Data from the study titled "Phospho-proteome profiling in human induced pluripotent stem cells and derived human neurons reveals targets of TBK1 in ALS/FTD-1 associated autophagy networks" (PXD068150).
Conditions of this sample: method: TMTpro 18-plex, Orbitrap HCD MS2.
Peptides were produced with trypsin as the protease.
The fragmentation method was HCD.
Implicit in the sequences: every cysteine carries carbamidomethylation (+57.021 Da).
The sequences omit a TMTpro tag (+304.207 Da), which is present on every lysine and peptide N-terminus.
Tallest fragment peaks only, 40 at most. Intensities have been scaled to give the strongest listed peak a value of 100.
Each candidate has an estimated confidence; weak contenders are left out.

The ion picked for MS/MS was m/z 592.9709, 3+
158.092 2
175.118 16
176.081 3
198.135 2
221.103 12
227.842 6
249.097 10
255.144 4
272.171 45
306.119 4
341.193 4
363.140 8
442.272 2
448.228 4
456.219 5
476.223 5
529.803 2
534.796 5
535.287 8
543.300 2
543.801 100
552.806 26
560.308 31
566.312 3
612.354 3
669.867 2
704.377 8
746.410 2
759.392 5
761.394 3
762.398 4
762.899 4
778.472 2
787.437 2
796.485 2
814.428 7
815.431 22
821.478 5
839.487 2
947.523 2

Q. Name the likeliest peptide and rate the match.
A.
#1 HAYKDDS[+79.9663]PR, confident, 99%

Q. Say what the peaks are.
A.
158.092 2 y1-17
175.118 16 y1
176.081 3 unassigned
198.135 2 unassigned
221.103 12 unassigned
227.842 6 unassigned
249.097 10 unassigned
255.144 4 y2-17
272.171 45 y2
306.119 4 unassigned
341.193 4 y3-98
363.140 8 unassigned
442.272 2 b1
448.228 4 unassigned
456.219 5 y4-98
476.223 5 unassigned
529.803 2 unassigned
534.796 5 unassigned
535.287 8 unassigned
543.300 2 unassigned
543.801 100 unassigned
552.806 26 unassigned
560.308 31 precursor-98^3+
566.312 3 unassigned
612.354 3 b5^2+
669.867 2 b6^2+
704.377 8 b7-98^2+
746.410 2 unassigned
759.392 5 unassigned
761.394 3 unassigned
762.398 4 unassigned
762.899 4 unassigned
778.472 2 unassigned
787.437 2 unassigned
796.485 2 unassigned
814.428 7 unassigned
815.431 22 unassigned
821.478 5 unassigned
839.487 2 unassigned
947.523 2 unassigned

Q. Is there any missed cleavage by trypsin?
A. 1, after K4.

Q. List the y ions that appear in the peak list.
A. y1 and y2.

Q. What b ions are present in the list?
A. b1, b5 and b6.